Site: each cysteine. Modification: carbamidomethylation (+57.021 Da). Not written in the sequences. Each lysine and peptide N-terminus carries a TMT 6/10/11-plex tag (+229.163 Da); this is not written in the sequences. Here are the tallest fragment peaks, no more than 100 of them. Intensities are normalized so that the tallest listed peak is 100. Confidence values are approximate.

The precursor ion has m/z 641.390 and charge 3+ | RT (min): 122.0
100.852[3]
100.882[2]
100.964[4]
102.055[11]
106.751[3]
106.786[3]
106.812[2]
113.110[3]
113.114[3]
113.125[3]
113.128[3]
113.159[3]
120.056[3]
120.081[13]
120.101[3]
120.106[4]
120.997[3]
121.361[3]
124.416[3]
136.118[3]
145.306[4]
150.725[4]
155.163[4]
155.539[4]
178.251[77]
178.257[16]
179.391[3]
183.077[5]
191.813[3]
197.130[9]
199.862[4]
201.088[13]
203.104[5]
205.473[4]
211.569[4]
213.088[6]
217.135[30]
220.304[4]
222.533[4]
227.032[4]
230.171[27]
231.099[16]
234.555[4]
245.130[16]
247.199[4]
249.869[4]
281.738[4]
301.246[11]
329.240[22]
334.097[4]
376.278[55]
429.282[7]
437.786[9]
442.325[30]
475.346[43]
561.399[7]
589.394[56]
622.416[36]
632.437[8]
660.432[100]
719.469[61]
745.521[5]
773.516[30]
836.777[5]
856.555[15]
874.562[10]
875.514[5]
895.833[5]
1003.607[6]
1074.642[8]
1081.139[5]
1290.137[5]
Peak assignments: y1 +K = 376.278, y2 +V = 475.346, y3 +F = 622.416, y4 +P = 719.469, b1 +V = 329.240, b2 +L = 442.325, b3 +F = 589.394, b4 +A = 660.432, b5 +I = 773.516, b6 +T = 874.562, b7 +E = 1003.607, b8 +A = 1074.642, b6-18 = 856.555, a1 = 301.246, a3 = 561.399, a4 = 632.437, a5 = 745.521, internal-EA-18 = 183.077, internal-EA = 201.088, internal-TE-28 = 203.104, internal-TE-18 = 213.088, internal-PF-28 = 217.135, internal-TE = 231.099, internal-PF = 245.130, E immonium = 102.055, F immonium = 120.081, tag ion = 230.171
Ranked matches:
1) VLFAITEAEPFVK, probability 0.99
Mods: only the fixed ones | Formula: C87[13C]8H150N16[15N]2O23 | Monoisotopic mass: 1921.1330 Da | Intensity explained: 71% | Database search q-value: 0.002 | Protein: Glycogen synthase (glgA, B8G1G3) | Organism: Desulfitobacterium hafniense | Observed mass: 1921.148 Da

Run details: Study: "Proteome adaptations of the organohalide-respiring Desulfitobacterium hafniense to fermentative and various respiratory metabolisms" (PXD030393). Sample origin: Desulfitobacterium hafniense DCB-2. Conditions of this sample: strain: DCB-2; material: cells; extract: OFF-Gel peptide fraction; fraction: 03. Protease used: trypsin. Instrument: Orbitrap Fusion Lumos; fragmentation: HCD.